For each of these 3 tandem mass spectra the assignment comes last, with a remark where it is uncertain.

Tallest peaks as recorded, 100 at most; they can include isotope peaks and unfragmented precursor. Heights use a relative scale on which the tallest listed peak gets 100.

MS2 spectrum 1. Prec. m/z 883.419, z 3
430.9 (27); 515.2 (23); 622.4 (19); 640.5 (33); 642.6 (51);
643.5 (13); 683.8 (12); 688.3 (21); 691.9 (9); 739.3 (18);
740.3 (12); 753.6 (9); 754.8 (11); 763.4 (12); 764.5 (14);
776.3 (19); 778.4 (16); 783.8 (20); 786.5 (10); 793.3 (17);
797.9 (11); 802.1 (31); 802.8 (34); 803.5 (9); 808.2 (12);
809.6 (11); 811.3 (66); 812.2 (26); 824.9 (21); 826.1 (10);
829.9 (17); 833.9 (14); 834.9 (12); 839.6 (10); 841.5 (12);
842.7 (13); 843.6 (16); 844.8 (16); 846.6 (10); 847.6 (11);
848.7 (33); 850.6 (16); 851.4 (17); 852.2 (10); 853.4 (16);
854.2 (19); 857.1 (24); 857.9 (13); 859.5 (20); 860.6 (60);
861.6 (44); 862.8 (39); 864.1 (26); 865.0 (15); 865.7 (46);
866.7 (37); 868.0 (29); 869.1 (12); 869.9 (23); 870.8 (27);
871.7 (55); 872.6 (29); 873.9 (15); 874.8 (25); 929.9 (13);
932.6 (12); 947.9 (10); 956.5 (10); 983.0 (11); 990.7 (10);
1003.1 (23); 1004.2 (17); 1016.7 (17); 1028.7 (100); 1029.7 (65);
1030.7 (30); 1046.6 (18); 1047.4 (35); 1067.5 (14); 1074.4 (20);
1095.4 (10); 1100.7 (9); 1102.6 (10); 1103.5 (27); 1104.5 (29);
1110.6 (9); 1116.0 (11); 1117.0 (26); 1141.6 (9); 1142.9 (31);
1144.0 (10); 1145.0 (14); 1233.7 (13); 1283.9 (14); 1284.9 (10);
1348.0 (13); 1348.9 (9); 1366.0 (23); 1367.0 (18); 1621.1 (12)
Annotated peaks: 763.4 [y6+]; 860.6 [y7+ +P]; 430.9 [y7++]; 1028.7 [y9+ +PA]; 642.6 [y12++ +PSA]; 1003.1 [y20++]; 1046.6 [y21++ +S]; 811.3 [b18++]; 859.5 [b19++ +P]; 688.3 [y5-H2O+]; 802.1 [b18-H2O++]; 1029.7 [y9+ isotope]
Interpretation: ESGGLLSGGVHGQADPSAPAPGSEW[Dioxidation]PR (0.35)

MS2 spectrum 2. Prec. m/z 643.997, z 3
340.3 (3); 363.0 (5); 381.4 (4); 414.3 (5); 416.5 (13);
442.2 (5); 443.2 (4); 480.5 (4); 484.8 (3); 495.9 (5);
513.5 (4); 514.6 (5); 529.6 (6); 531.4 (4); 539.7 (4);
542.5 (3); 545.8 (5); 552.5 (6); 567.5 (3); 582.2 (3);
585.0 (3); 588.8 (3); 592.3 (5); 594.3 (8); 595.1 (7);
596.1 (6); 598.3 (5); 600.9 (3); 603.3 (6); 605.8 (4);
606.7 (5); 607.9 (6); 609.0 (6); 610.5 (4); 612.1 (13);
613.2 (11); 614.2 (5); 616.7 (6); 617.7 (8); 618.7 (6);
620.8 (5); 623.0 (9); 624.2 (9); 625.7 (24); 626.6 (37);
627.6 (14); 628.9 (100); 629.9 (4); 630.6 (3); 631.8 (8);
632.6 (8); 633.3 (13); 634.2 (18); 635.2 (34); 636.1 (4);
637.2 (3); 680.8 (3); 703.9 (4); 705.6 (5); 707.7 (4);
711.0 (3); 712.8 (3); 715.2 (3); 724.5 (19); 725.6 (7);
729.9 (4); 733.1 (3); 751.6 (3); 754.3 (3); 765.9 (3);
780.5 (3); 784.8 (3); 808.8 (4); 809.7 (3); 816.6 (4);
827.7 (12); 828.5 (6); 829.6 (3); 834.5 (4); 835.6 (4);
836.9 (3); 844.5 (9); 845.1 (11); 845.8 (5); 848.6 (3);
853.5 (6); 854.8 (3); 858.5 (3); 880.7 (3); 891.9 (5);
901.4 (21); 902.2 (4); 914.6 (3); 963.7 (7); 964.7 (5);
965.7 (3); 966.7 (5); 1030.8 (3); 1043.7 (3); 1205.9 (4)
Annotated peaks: 724.5 [y6+]; 853.5 [y7+ +E]; 966.7 [y8+ +I]; 844.5 [y14++]; 901.4 [y15++ +I]; 542.5 [b5+]; 705.6 [b6+ +Y]; 834.5 [b7+ +E]; 963.7 [b8+ +E]; 725.6 [y6+ isotope]; 964.7 [b8+ isotope]
Interpretation: KITQAYEEIEPQHSQK picked at isotope +1 (0.99)
Theoretical neutral mass: 1927.9640 Da
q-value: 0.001
Residues the ladder does not order: T3-A5, P11-K16

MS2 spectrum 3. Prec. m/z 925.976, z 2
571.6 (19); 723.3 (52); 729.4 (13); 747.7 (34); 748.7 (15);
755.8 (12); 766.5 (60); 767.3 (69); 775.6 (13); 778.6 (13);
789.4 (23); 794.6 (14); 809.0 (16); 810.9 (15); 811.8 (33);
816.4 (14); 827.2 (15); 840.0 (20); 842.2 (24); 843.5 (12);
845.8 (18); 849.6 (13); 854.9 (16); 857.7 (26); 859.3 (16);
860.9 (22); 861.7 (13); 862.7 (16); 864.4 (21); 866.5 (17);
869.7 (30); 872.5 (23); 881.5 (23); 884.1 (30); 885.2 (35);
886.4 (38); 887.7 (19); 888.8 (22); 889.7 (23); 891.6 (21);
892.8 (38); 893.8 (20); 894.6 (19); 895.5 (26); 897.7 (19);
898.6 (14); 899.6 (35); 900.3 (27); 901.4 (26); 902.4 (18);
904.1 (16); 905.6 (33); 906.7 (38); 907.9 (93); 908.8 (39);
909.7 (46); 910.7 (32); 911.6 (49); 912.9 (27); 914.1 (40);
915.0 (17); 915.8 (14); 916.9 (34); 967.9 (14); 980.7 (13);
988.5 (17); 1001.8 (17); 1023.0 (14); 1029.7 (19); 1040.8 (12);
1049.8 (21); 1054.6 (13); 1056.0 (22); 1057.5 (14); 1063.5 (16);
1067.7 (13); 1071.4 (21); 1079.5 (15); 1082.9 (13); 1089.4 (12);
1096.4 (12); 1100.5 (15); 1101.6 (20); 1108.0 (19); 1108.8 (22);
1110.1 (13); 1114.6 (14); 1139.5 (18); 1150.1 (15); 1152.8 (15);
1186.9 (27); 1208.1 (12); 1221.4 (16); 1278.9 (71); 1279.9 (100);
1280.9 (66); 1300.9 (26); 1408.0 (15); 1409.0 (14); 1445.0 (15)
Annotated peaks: none made
Interpretation: no reliable match

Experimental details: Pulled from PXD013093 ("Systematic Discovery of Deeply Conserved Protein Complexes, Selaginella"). Sample origin: Selaginella moellendorffii. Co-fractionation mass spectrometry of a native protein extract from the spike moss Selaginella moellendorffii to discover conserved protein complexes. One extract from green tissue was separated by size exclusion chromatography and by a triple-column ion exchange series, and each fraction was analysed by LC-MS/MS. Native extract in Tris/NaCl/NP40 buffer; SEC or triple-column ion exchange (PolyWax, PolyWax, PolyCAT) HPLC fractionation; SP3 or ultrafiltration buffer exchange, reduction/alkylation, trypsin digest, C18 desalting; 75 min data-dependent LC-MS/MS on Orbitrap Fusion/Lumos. The digestion used trypsin. Measurements were performed with Orbitrap Fusion Lumos as the instrument. Fragment m/z values are accurate only to about 0.5.